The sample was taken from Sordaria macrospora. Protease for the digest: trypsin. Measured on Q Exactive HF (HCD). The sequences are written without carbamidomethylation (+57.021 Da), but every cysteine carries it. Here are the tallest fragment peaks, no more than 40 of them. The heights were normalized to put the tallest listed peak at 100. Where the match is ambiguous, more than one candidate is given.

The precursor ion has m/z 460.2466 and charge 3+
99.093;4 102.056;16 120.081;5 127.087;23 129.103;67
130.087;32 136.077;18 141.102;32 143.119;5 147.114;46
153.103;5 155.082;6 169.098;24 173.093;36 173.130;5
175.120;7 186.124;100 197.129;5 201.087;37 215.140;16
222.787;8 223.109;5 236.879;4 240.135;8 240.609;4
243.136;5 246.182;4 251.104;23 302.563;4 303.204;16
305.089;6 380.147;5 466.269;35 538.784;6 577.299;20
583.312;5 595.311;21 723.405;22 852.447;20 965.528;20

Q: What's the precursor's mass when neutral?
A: Neutral mass: 1377.718 Da; formula: (m/z − 1.00728) × 3.

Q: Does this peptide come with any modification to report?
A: No, there is none to report.

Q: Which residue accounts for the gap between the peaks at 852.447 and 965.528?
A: The gap comes to 113.081. The residue that fits is leucine or isoleucine (L/I), residue mass 113.084.

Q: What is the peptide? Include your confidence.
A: NVAELEKEYGVK, probability 99%

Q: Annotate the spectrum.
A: imm. E at 102.06, y1-H2O at 129.10, y1-NH3 at 130.09, imm. Y at 136.08, y1 at 147.11, internal-AE-CO at 173.09, a2 at 186.12, internal-AE at 201.09, internal-EL-CO at 215.14, internal-EL at 243.14, y2 at 246.18, y3 at 303.20, y4 at 466.27, y9-H2O++ at 538.78, y5-H2O at 577.30, y10++ at 583.31, y5 at 595.31, y6 at 723.41, y7 at 852.45, y8 at 965.53

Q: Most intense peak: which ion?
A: m/z 186.124 represents a2, namely the first 2 residues (NV), charge 1+, minus CO.